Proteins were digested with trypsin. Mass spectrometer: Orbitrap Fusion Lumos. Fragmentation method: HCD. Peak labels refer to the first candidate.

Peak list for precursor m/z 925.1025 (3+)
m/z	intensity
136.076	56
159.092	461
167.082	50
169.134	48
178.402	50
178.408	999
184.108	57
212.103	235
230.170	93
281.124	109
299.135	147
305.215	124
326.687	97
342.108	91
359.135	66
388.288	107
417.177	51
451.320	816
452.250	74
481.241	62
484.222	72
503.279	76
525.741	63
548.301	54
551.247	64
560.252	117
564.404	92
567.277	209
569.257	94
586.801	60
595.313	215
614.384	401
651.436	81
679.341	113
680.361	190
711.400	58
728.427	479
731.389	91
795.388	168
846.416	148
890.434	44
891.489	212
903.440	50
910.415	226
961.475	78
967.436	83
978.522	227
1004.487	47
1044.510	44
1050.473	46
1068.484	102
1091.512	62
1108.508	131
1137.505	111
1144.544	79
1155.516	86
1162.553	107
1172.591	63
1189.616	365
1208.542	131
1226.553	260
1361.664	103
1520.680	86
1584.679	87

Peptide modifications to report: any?
Affirmative: a TMTpro tag on the N-terminus, oxidation on M1 and a TMTpro tag on K19.

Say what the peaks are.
{"y1 +K(tmtpro)": 451.320, "y2 +Y": 614.384, "y3 +N": 728.427, "y4 +Y": 891.489, "y5 +S": 978.522, "y7 +PN": 1189.616, "y7²⁺": 595.313, "y9 +GD": 1361.664, "b1 +(tmtpro)-M(ox)": 452.250, "b2 +D": 567.277, "b3 +I": 680.361, "b4 +D": 795.388, "b5 +D": 910.415, "b6 +G": 967.436, "b7 +T": 1068.484, "b8 +S": 1155.516, "b9 +A": 1226.553, "b12 +WGD": 1584.679, "y3-NH3": 711.400, "y7-NH3": 1172.591, "y7-NH3²⁺": 586.801, "b2-CH4SO": 503.279, "b4-CH4SO": 731.389, "b5-CH4SO": 846.416, "b6-CH4SO": 903.440, "b7-CH4SO": 1004.487, "b7-H2O": 1050.473, "b8-CH4SO": 1091.512, "b8-H2O": 1137.505, "b9-CH4SO": 1162.553, "b9-H2O": 1208.542, "b12-CH4SO": 1520.680, "int(PN-CO)": 184.108, "int(PN)": 212.103, "int(PNS-H2O)": 281.124, "int(PNS)": 299.135, "int(WGD)": 359.135, "Imm-Y": 136.076, "Imm-W": 159.092, "tag ion": 305.215}

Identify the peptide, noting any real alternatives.
#1 (tmtpro)-M(ox)DIDDGTSAWGDPNSYNYK(tmtpro) (secure)

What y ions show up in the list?
y1, y2, y3, y4, y5, y7 and y9.